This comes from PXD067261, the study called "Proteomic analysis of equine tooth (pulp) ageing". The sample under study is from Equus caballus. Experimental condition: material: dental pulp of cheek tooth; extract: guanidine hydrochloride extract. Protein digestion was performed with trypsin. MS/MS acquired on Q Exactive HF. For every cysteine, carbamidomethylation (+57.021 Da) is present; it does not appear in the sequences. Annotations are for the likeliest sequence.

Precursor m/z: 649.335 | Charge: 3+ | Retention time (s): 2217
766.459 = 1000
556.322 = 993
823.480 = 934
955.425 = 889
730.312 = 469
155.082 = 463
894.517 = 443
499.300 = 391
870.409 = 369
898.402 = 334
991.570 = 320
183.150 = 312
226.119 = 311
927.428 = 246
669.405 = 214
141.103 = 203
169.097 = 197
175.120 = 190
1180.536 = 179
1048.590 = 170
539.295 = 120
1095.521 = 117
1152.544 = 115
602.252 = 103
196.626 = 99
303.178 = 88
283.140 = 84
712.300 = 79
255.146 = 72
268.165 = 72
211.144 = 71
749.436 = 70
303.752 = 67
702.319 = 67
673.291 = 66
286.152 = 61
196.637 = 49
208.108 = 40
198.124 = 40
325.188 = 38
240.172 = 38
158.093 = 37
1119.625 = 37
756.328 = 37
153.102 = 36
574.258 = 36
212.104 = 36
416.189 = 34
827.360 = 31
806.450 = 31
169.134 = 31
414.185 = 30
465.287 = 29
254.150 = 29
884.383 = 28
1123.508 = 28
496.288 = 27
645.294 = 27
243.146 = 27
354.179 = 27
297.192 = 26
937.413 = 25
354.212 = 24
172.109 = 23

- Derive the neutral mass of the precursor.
  The calculation (m/z − 1.00728) × 3 returns 1944.983 Da.

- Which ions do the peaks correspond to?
  175.120 [y1 +R] | 303.178 [y3 +GA] | 499.300 [y5 +PV] | 556.322 [y6 +G] | 669.405 [y7 +I] | 766.459 [y8 +P] | 823.480 [y9 +G] | 894.517 [y10 +A] | 991.570 [y11 +P] | 496.288 [y11++] | 1048.590 [y12 +G] | 1119.625 [y13 +A] | 416.189 [b4] | 602.252 [b6 +GE] | 673.291 [b7 +A] | 730.312 [b8 +G] | 827.360 [b9 +P] | 414.185 [b9++] | 898.402 [b10 +A] | 955.425 [b11 +G] | 1123.508 [b13 +PA] | 1180.536 [b14 +G] | 158.093 [y1-NH3] | 286.152 [y3-NH3] | 539.295 [y6-NH3] | 749.436 [y8-NH3] | 806.450 [y9-NH3] | 712.300 [b8-H2O] | 937.413 [b11-H2O] | 574.258 [a6] | 645.294 [a7] | 702.319 [a8] | 870.409 [a10] | 927.428 [a11] | 1095.521 [a13] | 1152.544 [a14] | 141.103 [internal PA-CO] | 155.082 [internal GP] | 169.097 [internal PA] | 183.150 [internal PI-CO] | 211.144 [internal PI] | 226.119 [internal AGP] | 254.150 [internal GPV] | 268.165 [internal GPI] | 283.140 [internal GPAG] | 325.188 [internal GPIG]

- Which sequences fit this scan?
  SGDRGEAGPAGPAGPIGPVGAR, high